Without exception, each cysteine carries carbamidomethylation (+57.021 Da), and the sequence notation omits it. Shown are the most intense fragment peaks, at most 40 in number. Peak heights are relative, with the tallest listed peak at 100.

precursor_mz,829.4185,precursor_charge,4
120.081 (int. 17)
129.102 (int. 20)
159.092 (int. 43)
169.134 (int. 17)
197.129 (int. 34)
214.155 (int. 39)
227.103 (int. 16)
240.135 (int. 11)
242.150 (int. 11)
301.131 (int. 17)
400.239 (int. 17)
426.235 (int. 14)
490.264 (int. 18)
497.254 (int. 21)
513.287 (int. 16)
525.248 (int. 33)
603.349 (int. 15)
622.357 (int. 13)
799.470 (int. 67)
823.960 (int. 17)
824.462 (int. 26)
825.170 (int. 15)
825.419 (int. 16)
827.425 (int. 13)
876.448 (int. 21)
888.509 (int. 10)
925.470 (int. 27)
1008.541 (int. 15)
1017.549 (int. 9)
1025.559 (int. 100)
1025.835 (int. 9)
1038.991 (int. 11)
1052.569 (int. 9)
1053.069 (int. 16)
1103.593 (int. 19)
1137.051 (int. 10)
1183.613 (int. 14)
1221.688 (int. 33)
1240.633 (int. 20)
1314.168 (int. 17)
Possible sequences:
1. QLGGWFFNCTAEEKPAEKPVPEPVISQQK - good
Elemental formula: C150H228N38O45S | Bonds covered: 8 of 28 | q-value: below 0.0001 | Protein match: Serine aminopeptidase S33 domain-containing protein (TGME49_286580, S8F5C0) | Species: Toxoplasma gondii | Measured neutral mass: 3313.645 Da | Order not shown by the fragments: Q1-L2, G3-T10, A11-K14, P15-K18, P19-V20, P21-E22, P23-V24, S26-K29
What each peak is: 490.264: y4, 603.349: y5, 799.470: y7, 400.239: y7^2, 1025.559: y9, 513.287: y9^2, 1221.688: y11, 823.960: y15^2, 1052.569: y19^2, 242.150: b2, 129.102: y1-H2O, 1008.541: y9-NH3, 525.248: b5-NH3, 1137.051: b20-NH3^2, 214.155: a2, 825.170: prec-NH3^4, 169.134: int(PV-CO), 197.129: int(PV), 227.103: int(PE), 301.131: int(GGW), 426.235: int(EKPA), 622.357: int(PAEKPV), 120.081: F immonium, 159.092: W immonium, 824.462: y15^2+i, 825.419: prec-NH3^4+i, 1053.069: y19^2+i

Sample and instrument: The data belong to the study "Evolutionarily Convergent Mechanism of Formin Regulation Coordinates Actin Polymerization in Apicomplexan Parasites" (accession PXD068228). The sample material stems from Toxoplasma gondii ME49. For digestion, trypsin was used. Data were collected on Orbitrap Eclipse.